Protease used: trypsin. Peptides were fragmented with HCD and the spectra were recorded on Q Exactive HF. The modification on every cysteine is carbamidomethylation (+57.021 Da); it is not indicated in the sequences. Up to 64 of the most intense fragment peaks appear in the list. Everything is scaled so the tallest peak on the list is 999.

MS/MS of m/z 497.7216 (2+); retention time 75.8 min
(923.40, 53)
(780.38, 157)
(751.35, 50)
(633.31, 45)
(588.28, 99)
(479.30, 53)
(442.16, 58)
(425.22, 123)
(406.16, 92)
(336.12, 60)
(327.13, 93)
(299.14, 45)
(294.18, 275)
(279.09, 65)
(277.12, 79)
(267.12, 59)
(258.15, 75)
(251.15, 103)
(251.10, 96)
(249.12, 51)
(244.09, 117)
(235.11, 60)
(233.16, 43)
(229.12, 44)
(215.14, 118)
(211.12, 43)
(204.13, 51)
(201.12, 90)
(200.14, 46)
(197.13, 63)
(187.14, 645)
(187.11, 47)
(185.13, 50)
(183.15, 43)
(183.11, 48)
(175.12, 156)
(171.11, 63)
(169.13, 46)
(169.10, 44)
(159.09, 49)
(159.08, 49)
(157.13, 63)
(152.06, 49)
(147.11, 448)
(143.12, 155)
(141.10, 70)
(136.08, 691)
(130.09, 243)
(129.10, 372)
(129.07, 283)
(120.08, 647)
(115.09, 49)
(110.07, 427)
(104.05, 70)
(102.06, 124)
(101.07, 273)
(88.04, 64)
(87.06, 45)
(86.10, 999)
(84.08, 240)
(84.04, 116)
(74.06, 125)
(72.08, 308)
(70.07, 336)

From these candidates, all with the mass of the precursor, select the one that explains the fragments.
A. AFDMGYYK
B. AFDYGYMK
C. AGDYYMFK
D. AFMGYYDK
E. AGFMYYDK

C = AGDYYMFK. The b and y ion matches total 2 for A, 2 for B, 8 for C, 2 for D and 3 for E.

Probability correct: 99%
Peaks accounted for:
y1 147.11
y2 294.18
y3 425.22
y4 588.28
y5 751.35
y7 923.40
b2 129.07
b3 244.09
y1-18 129.10
y1-17 130.09
a2 101.07
int(GDY) 336.12
int(DYY) 442.16
immonium K-17 84.08
immonium D 88.04
immonium M 104.05
immonium F 120.08
immonium Y 136.08